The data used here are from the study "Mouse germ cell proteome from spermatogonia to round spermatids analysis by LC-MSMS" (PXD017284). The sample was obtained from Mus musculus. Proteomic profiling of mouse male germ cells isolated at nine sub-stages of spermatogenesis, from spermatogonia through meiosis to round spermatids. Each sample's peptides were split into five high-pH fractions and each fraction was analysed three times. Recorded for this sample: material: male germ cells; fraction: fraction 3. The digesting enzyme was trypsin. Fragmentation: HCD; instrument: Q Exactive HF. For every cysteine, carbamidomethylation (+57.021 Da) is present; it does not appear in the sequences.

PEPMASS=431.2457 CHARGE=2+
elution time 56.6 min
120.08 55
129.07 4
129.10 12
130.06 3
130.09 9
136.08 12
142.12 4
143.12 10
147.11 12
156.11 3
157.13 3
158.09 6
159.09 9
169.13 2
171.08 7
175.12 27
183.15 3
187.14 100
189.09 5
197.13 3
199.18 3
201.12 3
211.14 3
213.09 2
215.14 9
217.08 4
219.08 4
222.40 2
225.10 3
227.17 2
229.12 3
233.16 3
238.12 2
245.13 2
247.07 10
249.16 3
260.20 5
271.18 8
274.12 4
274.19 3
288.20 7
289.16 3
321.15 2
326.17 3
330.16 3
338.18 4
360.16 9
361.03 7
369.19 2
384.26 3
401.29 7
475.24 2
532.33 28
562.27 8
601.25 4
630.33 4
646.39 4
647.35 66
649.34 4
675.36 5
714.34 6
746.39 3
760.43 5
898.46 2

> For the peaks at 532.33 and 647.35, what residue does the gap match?
The difference is 115.02, which corresponds to aspartate (D), residue mass 115.03.

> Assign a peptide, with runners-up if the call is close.
TLDMLIR (0.99)

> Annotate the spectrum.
{"y1-NH3": 158.09, "y1": 175.12, "a2": 187.14, "b2-H2O": 197.13, "internal-LI-CO": 199.18, "internal-LD-CO": 201.12, "b2": 215.14, "internal-DM-CO": 219.08, "internal-LI": 227.17, "internal-LD": 229.12, "internal-ML": 245.13, "internal-DM": 247.07, "y2-NH3": 271.18, "y2": 288.20, "b3": 330.16, "internal-LDM": 360.16, "y3-NH3": 384.26, "y3": 401.29, "y4": 532.33, "y5-NH3": 630.33, "y5": 647.35, "y6": 760.43}